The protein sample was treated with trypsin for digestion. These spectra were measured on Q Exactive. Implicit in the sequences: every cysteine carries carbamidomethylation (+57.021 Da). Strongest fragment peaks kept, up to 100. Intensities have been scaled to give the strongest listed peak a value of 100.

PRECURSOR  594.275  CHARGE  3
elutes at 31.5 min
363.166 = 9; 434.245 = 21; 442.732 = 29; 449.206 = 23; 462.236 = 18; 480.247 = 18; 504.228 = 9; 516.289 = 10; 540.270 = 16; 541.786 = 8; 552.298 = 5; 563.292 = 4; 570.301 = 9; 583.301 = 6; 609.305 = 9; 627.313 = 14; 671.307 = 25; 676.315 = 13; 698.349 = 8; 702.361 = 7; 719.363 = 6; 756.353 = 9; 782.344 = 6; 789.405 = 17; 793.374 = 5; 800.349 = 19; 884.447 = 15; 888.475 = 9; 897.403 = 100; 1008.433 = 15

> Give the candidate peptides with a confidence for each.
{"EGPPVFEQPEMTYEK": "99%"}

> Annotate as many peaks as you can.
363.166: b4-H2O; 449.206: y7(2+); 462.236: b5-H2O; 480.247: b5; 504.228: y8-H2O(2+); 540.270: y4; 609.305: b6-H2O; 627.313: b6; 671.307: y5; 698.349: int. PPVFEQ; 756.353: b7; 782.344: y6-H2O; 800.349: y6; 897.403: y7; 1008.433: y8-NH3

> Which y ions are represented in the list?
y4, y5, y6 and y7.

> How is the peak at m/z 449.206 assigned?
The ion y7(2+) gives the peak at m/z 449.206; it corresponds to the last 7 residues (PEMTYEK), charge 2+.